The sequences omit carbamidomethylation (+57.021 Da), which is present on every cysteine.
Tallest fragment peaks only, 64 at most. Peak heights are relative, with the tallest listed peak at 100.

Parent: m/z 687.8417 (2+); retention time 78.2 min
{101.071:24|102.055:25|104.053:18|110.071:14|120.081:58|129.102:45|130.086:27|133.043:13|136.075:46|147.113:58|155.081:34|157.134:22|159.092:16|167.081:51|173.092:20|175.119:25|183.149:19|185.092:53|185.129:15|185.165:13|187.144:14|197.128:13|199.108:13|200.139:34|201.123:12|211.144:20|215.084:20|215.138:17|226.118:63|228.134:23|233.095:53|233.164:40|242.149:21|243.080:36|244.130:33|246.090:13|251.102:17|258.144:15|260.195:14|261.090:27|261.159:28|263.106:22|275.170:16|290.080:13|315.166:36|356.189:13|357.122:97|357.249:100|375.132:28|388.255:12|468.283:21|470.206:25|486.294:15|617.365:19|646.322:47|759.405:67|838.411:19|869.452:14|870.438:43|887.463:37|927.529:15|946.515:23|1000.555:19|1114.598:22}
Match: EMNLQLCEPLK
Certainty: 99%
Modifications: only the fixed ones | Explained intensity: 55% | Cleavages seen: 9 of 10 | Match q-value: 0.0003 | Order not shown by the fragments: E1-M2
Identified fragments:
101.071: imm. Q
102.055: a1
104.053: imm. M
129.102: y1-18
130.086: y1-17
133.043: imm. C(cam)
147.113: y1
183.149: int(PL-28)
200.139: int(NL-28)
211.144: int(PL)
228.134: int(NL)
233.095: a2
242.149: int(LQ)
243.080: b2-18
246.090: int(MN)
260.195: y2
261.090: b2
290.080: int(CE)
357.122: b3-18
357.249: y3
375.132: b3
468.283: y4-18
470.206: b4-18
486.294: y4
646.322: y5
759.405: y6
869.452: y7-18
870.438: y7-17
887.463: y7
1000.555: y8
1114.598: y9

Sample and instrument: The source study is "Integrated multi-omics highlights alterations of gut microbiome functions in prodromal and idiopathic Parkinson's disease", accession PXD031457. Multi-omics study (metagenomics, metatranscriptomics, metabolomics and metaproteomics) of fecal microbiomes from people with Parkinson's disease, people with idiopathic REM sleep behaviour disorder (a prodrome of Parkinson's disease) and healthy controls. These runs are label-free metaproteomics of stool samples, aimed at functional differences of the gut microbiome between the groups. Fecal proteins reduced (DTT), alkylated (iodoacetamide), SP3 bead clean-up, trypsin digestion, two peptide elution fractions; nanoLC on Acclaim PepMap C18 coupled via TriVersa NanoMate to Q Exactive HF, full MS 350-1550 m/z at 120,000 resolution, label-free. Conditions of this sample: organism: human gut metagenome; material: feces. Protease for the digest: trypsin. Data acquired on Q Exactive HF.